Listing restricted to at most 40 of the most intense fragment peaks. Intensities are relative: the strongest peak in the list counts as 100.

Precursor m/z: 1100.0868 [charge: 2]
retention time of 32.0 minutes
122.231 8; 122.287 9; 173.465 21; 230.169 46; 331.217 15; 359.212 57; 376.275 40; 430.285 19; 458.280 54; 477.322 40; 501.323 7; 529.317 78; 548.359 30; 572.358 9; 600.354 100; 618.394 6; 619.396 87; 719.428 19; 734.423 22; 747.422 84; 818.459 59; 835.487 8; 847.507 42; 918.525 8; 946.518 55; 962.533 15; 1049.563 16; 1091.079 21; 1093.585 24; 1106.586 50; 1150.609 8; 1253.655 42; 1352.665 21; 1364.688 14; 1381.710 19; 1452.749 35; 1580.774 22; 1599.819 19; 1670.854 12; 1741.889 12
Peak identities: 600.354 -> b4, 619.396 -> y4, 747.422 -> b5, 529.317 -> b3, 818.459 -> b6, 359.212 -> b1, 946.518 -> b7, 458.280 -> b2, 1106.586 -> y9, 230.169 -> tag ion, 1253.655 -> y10, 847.507 -> y6, 477.322 -> y2, 376.275 -> y1, 1452.749 -> y12, 548.359 -> y3, 1093.585 -> b8, 1580.774 -> b13, 734.423 -> y5, 1091.079 -> precursor-18^2, 1352.665 -> b11, 719.428 -> a5, 1599.819 -> y13, 1381.710 -> y11, 430.285 -> a2, 1049.563 -> y8, 331.217 -> a1, 962.533 -> y7, 1364.688 -> y11-17, 1741.889 -> y15, 1670.854 -> y14, 572.358 -> a4, 1150.609 -> b9, 918.525 -> a7, 501.323 -> a3
Peptide matches:
1. (+229.16)-EVAAFAQFGSDLDAATK(+229.16) (99%)
Formula: C93[13C]8H157N21[15N]2O31
Precursor error: -1.6 ppm
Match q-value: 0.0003
Protein match: ATP synthase subunit alpha (CTHT_0073120, G0SHR7)
Residues: 440-456
Protein's organism: Chaetomium thermophilum
Precursor neutral mass: 2198.159 Da

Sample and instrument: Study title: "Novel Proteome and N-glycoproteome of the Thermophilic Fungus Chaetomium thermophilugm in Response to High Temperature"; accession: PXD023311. Sampled organism(s): Thermochaetoides thermophila. Experimental condition: strain: CGMCC 3.17990; material: mycelium; medium: CCM medium; time: 3 days growth; temperature: 30, 50 and 55 °C mixed in one TMT set; fraction: 17. The proteins were cleaved with trypsin. Acquisition: HCD on Q Exactive Plus.